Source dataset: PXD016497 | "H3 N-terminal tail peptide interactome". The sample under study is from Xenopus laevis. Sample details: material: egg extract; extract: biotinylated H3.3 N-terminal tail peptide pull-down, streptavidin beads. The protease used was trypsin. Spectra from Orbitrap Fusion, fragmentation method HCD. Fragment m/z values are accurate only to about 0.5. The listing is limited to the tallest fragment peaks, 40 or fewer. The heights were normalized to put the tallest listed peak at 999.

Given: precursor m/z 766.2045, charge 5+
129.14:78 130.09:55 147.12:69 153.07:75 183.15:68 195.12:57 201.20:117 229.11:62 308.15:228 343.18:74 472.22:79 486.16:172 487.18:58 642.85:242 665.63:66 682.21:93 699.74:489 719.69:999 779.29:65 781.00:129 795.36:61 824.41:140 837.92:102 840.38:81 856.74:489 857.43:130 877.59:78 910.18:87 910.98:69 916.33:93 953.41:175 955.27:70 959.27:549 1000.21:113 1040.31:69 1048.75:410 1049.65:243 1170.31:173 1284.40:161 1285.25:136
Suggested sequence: ASPSSVDPVIPPIPMNEPPPGFRDILLREGPEGFAK [90%]
Molecular formula: C174H272N44O51S; Theoretical neutral mass: 3825.9764 Da; Error: +2.5 ppm; Cleavages seen: 11 of 35; From protein: Pyruvate carboxylase (pc.L, A0A974D4L2); Taxon: Xenopus laevis; Residues the ladder does not order: A1-S4, S5-V9, P11-I13, N16-E17, P19-D24, I25-G33, F34-A35
Annotation: 147.12 [y1], 183.15 [y3²⁺], 665.63 [y12²⁺], 1000.21 [y18²⁺], 1048.75 [y19²⁺], 699.74 [y19³⁺], 1170.31 [y21²⁺], 824.41 [y22³⁺], 1284.40 [y23²⁺], 856.74 [y23³⁺], 959.27 [y26³⁺], 343.18 [b4], 840.38 [b9], 953.41 [b10], 129.14 [y1-H2O], 201.20 [y2-NH3]